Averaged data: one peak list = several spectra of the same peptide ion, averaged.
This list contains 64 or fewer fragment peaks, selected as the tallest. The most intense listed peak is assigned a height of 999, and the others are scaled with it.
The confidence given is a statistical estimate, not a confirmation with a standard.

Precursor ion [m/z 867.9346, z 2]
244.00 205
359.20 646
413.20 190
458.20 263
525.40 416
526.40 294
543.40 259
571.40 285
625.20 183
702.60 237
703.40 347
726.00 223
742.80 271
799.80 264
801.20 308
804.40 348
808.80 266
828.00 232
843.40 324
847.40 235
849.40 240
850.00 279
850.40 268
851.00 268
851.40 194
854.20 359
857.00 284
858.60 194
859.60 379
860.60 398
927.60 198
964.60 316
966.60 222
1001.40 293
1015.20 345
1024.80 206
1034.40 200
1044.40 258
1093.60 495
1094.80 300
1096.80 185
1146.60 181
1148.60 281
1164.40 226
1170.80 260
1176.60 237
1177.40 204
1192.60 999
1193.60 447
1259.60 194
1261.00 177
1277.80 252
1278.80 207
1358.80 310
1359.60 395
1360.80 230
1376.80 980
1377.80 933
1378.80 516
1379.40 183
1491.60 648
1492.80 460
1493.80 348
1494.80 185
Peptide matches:
- SLDNIVEDFMIVDPK, probability 0.99
Mods: none
Chemical formula: C77H123N17O26S
Intensity explained: 44%
Bond coverage: 9 of 14
Order not fixed by the main ion series: S1-I5, P14-K15
Assignments:
1192.60  y(10)
1376.80  b(12)
1377.80  b(12) isotope
1491.60  b(13)
359.20  y(3)
1093.60  y(9)
1193.60  y(10) isotope
525.40  b(5)-H2O
964.60  y(8)
1358.80  b(12)-H2O
571.40  y(5)
458.20  y(4)
543.40  b(5)
1277.80  b(11)
849.40  y(7)
702.60  y(6)
1164.40  b(10)
1278.80  b(11) isotope
244.00  y(2)
1259.60  b(11)-H2O
413.20  b(4)-NH3
625.20  b(6)-NH3
1146.60  b(10)-H2O

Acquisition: Sampled organism(s): Danio rerio. Fragmentation: CID. The fragment scans are low resolution (about ±0.5 m/z).